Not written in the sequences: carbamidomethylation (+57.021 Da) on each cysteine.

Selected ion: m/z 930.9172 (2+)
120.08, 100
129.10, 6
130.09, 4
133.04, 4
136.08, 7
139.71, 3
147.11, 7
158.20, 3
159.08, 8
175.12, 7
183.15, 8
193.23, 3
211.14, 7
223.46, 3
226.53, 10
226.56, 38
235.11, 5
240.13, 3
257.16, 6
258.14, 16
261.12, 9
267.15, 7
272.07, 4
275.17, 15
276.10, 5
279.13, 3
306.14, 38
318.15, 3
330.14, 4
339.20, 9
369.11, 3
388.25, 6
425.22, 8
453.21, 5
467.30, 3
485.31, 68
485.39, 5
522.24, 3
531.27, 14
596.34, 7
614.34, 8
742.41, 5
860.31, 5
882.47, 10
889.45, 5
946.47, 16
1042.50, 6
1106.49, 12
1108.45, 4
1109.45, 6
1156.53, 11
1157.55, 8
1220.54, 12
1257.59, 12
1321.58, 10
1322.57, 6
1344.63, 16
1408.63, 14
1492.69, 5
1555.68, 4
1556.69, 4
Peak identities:
147.11 y1
275.17 y2
388.25 y3
485.31 y4
614.34 y5
742.41 y6
889.45 y7
946.47 y8
1106.49 y9
1220.54 y10
1321.58 y11
1408.63 y12
1555.68 y13
159.08 b2
306.14 b3
453.21 b4
129.10 y1-H2O
130.09 y1-NH3
257.16 y2-H2O
258.14 y2-NH3
596.34 y5-H2O
882.47 y8-CH4SO
1042.50 y9-CH4SO
1257.59 y11-CH4SO
522.24 b5-H2O
425.22 a4
183.15 int. PL-CO
211.14 int. PL
235.11 int. FS
276.10 int. M(+15.99)Q
339.20 int. PLQ
120.08 imm. F
133.04 imm. C(cam)
1556.69 y13 iso1
ID: TGFFSTNCGM(+15.99)QEPLQK, 0.99
Calculated mass: 1859.8182 Da | Precursor error: +0.9 ppm | Explained intensity: 70% | Backbone bonds with an ion: 14 of 15 | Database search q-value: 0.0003 | Protein match: DUF3798 domain-containing protein (CBS1_05965, A0ABX5QSL4) | Taxon: Fervidobacterium changbaicum | Order taken from the database: T1-G2

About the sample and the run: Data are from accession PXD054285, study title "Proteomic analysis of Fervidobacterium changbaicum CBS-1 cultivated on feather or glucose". The sample originates from Fervidobacterium changbaicum. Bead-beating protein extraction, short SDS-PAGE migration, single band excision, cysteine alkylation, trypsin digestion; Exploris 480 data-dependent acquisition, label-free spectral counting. Sample conditions: strain: CBS-1; genome: CP026721. Digest: trypsin. Measured on Orbitrap Exploris 480.